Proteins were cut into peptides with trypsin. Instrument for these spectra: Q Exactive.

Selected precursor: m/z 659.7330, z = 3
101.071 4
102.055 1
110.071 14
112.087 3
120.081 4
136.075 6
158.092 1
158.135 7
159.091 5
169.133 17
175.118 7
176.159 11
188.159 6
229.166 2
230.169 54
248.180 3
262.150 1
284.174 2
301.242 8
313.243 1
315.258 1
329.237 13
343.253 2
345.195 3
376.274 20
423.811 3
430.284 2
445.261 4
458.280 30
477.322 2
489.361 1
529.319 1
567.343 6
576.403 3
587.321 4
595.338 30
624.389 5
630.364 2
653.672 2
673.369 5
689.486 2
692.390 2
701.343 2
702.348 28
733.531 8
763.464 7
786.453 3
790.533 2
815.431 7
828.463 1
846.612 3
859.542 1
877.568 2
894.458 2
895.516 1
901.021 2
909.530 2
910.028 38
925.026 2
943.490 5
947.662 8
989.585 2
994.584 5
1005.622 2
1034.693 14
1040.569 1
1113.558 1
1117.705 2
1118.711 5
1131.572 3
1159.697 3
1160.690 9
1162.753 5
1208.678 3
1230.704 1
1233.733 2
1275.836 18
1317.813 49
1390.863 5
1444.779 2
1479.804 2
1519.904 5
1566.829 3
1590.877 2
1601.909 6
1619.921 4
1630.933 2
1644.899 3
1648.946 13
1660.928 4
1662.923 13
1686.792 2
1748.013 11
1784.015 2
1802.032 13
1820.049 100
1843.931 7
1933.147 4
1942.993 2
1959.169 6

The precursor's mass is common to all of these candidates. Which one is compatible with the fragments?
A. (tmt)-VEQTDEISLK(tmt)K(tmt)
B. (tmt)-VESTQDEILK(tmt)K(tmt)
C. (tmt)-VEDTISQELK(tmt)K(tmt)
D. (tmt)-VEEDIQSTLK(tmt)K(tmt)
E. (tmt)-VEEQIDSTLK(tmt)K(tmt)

Best fit: D

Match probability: 99%
Ions assigned: 101.071 (imm Q); 102.055 (imm E); 230.169 (tag ion); 301.242 (a1); 329.237 (b1); 376.274 (y1); 423.811 (y3^2); 430.284 (a2); 458.280 (b2); 587.321 (b3); 702.348 (b4); 733.531 (y2); 815.431 (b5); 846.612 (y3); 943.490 (b6); 947.662 (y4); 1034.693 (y5); 1113.558 (b8-H2O); 1131.572 (b8); 1162.753 (y6); 1275.836 (y7); 1390.863 (y8); 1519.904 (y9); 1601.909 (b10); 1630.933 (y10-H2O); 1648.946 (y10)